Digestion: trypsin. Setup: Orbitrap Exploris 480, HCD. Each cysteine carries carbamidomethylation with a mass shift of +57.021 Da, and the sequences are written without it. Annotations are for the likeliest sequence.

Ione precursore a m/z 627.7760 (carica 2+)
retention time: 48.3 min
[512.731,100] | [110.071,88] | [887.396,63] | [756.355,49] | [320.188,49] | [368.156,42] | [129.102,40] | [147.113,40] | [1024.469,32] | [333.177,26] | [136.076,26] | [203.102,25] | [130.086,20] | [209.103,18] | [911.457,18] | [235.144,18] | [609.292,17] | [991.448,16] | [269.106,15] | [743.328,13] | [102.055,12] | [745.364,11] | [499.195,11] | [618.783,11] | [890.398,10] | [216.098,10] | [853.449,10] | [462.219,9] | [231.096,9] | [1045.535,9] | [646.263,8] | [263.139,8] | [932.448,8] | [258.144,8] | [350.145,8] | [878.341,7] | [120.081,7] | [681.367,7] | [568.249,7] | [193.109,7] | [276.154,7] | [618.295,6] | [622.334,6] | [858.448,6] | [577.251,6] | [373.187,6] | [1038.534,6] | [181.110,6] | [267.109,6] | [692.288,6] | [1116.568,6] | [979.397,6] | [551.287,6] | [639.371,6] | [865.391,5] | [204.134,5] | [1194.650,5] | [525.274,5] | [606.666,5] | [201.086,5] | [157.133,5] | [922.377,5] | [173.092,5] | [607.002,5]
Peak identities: 147.11 y(1)+ +K, 276.15 y(2)+ +E, 333.18 y(3)+ +G, 462.22 y(4)+ +E, 609.29 y(5)+ +F, 756.36 y(6)+ +F, 887.40 y(7)+ +M, 512.73 y(8)++ +H, 577.25 y(9)++ +E, 231.10 b(2)+ +TE, 368.16 b(3)+ +H, 499.20 b(4)+ +M, 646.26 b(5)+ +F, 922.38 b(7)+ +FE, 979.40 b(8)+ +G, 129.10 y(1)-H2O+, 130.09 y(1)-NH3+, 258.14 y(2)-H2O+, 568.25 y(9)-H2O++, 350.15 b(3)-H2O+, 203.10 a(2)+, 267.11 int EH, 269.11 int HM, 102.06 immonium E, 110.07 immonium H, 120.08 immonium F
Sequence: TEHMFFEGEK - 99%
PTMs: none
Precursor error: -1.0 ppm
Intensity explained: 62%
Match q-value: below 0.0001
Order taken from the database: none
Probably co-isolated: AENERPTLIIGHTVM(+15.99)GK [z=3] - 201.09 b(2)+, 204.13 y(2)+, 551.29 y(5)+, 745.36 y(7)+, 858.45 y(8)+, 911.46 b(8)+, 1194.65 b(11)+